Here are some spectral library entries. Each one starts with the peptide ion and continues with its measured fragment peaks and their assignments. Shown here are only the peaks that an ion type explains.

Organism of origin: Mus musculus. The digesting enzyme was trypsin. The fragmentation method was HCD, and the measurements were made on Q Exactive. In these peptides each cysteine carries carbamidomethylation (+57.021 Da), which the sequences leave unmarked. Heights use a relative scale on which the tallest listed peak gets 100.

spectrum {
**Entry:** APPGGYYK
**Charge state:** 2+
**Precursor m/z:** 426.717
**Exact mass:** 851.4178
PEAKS
130.086/5.5 y1-NH3
136.076/10.0 Imm-Y
141.102/41.3 a2
147.113/8.5 y1
169.097/20.1 b2
212.103/3.9 int. PGG
310.176/9.6 y2
342.669/9.7 y6++
375.166/14.1 int. PGGY
391.197/30.7 y7++
530.266/3.2 y4
538.229/10.5 int. PGGYY
587.283/11.3 y5
684.335/100.0 y6
781.390/4.2 y7
}
Match probability: 99%

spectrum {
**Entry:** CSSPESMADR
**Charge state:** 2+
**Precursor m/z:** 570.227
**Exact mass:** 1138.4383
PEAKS
133.043/11.0 a1
175.119/17.2 y1
185.091/3.9 int. SP
220.075/22.0 a2
227.102/4.3 int. PE
230.060/14.9 b2-H2O
248.070/19.8 b2
296.125/5.9 int. SPE-H2O
314.134/4.1 int. SPE
317.092/33.8 b3-H2O
335.102/22.0 b3
361.184/8.6 y3
394.176/4.9 y7-H2O++
403.178/21.4 y7++
437.690/7.6 y8-H2O++
446.697/4.6 y8++
492.227/5.0 y4
579.256/31.8 y5
690.282/3.5 y6-H2O
708.305/12.8 y6
805.350/100.0 y7
892.382/49.7 y8
979.426/15.3 y9
}
Match probability: 99%

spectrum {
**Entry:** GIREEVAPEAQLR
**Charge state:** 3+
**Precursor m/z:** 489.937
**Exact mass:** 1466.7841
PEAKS
143.117/4.5 a2
171.112/3.9 b2
175.119/11.9 y1
199.108/13.1 int. PE-CO
227.102/12.1 int. PE
288.203/4.0 y2
348.195/4.8 y6-H2O++
357.200/67.5 y6++
416.263/5.9 y3
487.299/40.1 y4
528.277/3.0 int. IREE
557.308/6.5 a5
585.298/39.7 b5
598.332/6.9 y5-H2O
616.343/37.6 y5
684.367/49.7 b6
696.371/3.5 y6-NH3
713.395/100.0 y6
727.413/24.4 a7
755.405/49.6 b7
784.432/3.3 y7
}
Match probability: 99%

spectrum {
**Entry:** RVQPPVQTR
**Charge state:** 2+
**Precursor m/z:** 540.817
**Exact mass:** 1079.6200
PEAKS
157.109/7.8 y1-H2O
158.092/7.8 y1-NH3
175.118/25.6 y1
239.150/7.1 b2-NH3
259.140/7.8 y2-NH3
289.675/6.7 b5++
325.187/6.0 int. VQP
384.234/19.2 b3
532.304/100.0 parent-NH3++
600.345/8.2 y5
649.413/7.1 a6
677.408/14.6 b6
697.401/26.7 y6
805.472/15.0 b7
825.467/11.4 y7
878.515/6.7 a8
906.501/6.9 b8
924.528/26.4 y8
}
Match probability: 99%